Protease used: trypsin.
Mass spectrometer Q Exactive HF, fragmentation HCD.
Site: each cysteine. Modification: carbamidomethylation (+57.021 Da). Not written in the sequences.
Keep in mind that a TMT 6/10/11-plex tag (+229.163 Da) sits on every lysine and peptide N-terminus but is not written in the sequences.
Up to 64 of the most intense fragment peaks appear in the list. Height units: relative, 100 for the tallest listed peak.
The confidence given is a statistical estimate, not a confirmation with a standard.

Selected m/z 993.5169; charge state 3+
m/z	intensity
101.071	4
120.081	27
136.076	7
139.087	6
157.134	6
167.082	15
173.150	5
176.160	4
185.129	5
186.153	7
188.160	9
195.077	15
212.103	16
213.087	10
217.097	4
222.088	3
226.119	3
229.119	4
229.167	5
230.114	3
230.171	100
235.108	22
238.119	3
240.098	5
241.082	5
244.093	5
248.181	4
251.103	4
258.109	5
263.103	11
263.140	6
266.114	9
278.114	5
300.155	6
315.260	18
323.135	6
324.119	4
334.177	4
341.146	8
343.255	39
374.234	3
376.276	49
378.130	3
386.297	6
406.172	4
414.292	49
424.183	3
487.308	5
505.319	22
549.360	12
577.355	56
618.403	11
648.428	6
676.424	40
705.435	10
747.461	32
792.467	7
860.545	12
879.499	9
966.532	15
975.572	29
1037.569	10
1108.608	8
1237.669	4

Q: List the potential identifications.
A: LAYVALDFDQEM[+15.9949]QTAASSSSLEK (90%)

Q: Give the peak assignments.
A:
  376.276 y1
  505.319 y2
  618.403 y3
  705.435 y4
  792.467 y5
  879.499 y6
  966.532 y7
  1037.569 y8
  1108.608 y9
  343.255 b1
  414.292 b2
  577.355 b3
  676.424 b4
  747.461 b5
  860.545 b6
  975.572 b7
  1237.669 b9
  487.308 y2-H2O
  315.260 a1
  386.297 a2
  549.360 a3
  648.428 a4
  157.134 AL-CO internal
  185.129 AL internal
  212.103 QT-H2O internal
  229.119 LD internal
  230.114 QT internal
  235.108 AY internal
  240.098 QE-H2O internal
  244.093 DQ internal
  258.109 QE internal
  263.103 DF internal
  263.140 YV internal
  300.155 ALD internal
  334.177 AYV internal
  378.130 DFD internal
  101.071 immonium Q
  120.081 immonium F
  136.076 immonium Y
  230.171 tag ion